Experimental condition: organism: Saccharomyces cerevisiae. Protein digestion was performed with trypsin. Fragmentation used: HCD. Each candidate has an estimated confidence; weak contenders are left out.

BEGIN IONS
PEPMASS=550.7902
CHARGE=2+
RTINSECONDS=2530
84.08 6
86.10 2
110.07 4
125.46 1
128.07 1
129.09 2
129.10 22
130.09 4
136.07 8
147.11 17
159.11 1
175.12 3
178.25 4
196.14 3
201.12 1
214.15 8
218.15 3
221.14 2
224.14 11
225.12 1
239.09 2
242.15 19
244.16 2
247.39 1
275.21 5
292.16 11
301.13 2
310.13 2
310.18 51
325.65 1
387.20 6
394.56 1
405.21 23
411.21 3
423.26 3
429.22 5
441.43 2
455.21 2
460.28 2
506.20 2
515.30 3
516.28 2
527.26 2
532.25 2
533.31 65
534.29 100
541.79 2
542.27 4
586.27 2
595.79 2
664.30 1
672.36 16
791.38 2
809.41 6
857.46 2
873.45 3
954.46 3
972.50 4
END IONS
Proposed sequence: KYHPDELAK (99%)
Modified residues: none | Monoisotopic mass: 1099.5662 Da | Backbone bonds with an ion: 5 of 8 | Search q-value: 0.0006
Peak labels: {"y(1) +K": 147.11, "y(2) +A": 218.15, "y(4) +EL": 460.28, "y(6) +PD": 672.36, "y(7) +H": 809.41, "y(7)^2+": 405.21, "b(2) +KY": 292.16, "b(3) +H": 429.22, "b(8)": 954.46, "y(1)-H2O": 129.10, "y(1)-NH3": 130.09, "y(2)-NH3": 201.12, "b(3)-H2O": 411.21, "p-H2O^2+": 541.79, "p-NH3^2+": 542.27, "int. PDEL": 455.21, "imm(K-NH3)": 84.08, "imm(L/I)": 86.10, "imm(H)": 110.07, "imm(Y)": 136.07}